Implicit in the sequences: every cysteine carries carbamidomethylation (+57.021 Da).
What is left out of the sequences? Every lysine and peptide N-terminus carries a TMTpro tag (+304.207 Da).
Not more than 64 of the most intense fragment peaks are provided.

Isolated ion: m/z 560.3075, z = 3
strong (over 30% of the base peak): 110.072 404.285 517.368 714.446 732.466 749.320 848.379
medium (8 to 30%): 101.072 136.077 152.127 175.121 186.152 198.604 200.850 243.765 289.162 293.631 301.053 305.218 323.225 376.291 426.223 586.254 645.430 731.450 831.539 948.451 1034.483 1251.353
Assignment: VIQSVVYCHGGR
Estimated probability: 0.99
PTMs: only the fixed ones
Error: +3.6 ppm
Share of listed intensity explained: 83%
Bonds covered: 10 of 11
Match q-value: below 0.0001
Source protein: Long-chain-fatty-acid--CoA ligase 6 (Acsl6, Q91WC3)
Fragment matches:
101.072: imm(Q)
110.072: imm(H)
136.077: imm(Y)
175.121: y1
289.162: y3
293.631: y5^2
305.218: cleaved tag
376.291: a1
404.285: b1
426.223: y4
517.368: b2
586.254: y5
645.430: b3
714.446: b4-H2O
732.466: b4
749.320: y6
831.539: b5
848.379: y7
1034.483: y9

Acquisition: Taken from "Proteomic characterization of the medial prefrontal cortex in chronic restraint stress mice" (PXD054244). The sample originates from Mus musculus. The sample: material: medial prefrontal cortex. Proteins were cut into peptides with trypsin. Acquisition was done on Orbitrap Fusion Lumos.